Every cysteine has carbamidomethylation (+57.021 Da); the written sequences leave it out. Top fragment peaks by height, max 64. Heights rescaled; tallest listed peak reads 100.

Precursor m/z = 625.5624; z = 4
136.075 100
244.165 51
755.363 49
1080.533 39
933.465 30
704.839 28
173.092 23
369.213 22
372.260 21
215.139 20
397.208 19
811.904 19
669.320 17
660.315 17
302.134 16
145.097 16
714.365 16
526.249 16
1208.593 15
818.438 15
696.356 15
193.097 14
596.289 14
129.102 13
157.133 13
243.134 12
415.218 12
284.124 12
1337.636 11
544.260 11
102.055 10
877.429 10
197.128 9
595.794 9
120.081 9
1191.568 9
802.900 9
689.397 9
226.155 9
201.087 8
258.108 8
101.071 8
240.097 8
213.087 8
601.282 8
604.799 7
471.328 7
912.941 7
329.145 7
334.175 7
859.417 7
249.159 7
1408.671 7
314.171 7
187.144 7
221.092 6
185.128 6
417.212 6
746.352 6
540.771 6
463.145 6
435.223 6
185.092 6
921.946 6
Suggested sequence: ETAIELGYLTAEQFDEW(diox)VKPK [probable]
PTMs: dioxidation on W17 | Theoretical neutral mass: 2498.2217 Da | Precursor mass error: -0.5 ppm | Matched intensity: 95% | Backbone bonds with an ion: 17 of 20 | Source protein: Fumarate hydratase, mitochondrial (FH, P07954)
Peak identities:
136.075 100 imm. Y
244.165 51 y2
755.363 49 y12 2+
1080.533 39 y8
933.465 30 y7
704.839 28 y11 2+
173.092 23 int(TA)
369.213 22 ?
372.260 21 y3
215.139 20 int(LT)
397.208 19 b4-H2O
811.904 19 y13 2+
669.320 17 y10 2+
660.315 17 y10-H2O 2+
302.134 16 b3
145.097 16 int(TA-CO)
714.365 16 b7
526.249 16 b5-H2O
1208.593 15 y9
818.438 15 y6
696.356 15 b7-H2O
193.097 14 int(GY-CO)
596.289 14 y9-NH3 2+
129.102 13 y1-H2O
157.133 13 int(AI-CO)
243.134 12 int(IE)
415.218 12 b4
284.124 12 b3-H2O
1337.636 11 y10
544.260 11 b5
102.055 10 a1
877.429 10 b8
197.128 9 int(LT-H2O)
595.794 9 y9-H2O 2+
120.081 9 imm. F
1191.568 9 y9-NH3
802.900 9 y13-H2O 2+
689.397 9 y5
226.155 9 y2-H2O
201.087 8 int(AE)
258.108 8 int(EQ)
101.071 8 imm. Q
240.097 8 int(EQ-H2O)
213.087 8 b2-H2O
601.282 8 ?
604.799 7 y9 2+
471.328 7 y4
912.941 7 y15-H2O 2+
329.145 7 int(AEQ)
334.175 7 int(LGY)
859.417 7 b8-H2O
249.159 7 ?
1408.671 7 y11
314.171 7 int(AIE)
187.144 7 int(LT-CO)
221.092 6 int(GY)
185.128 6 int(AI)
417.212 6 ?
746.352 6 y12-H2O 2+
540.771 6 y8 2+
463.145 6 int(DEW(diox))
435.223 6 int(GYLT)
185.092 6 ?
921.946 6 y15 2+

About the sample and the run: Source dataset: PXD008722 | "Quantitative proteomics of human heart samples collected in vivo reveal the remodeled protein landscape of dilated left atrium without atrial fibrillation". Species of origin: Homo sapiens. Recorded for this sample: material: right atrium biopsy; clinical group: mitral valve regurgitation; fraction: 3. The digest was prepared with trypsin. Precursors were fragmented using HCD; instrument: Q Exactive.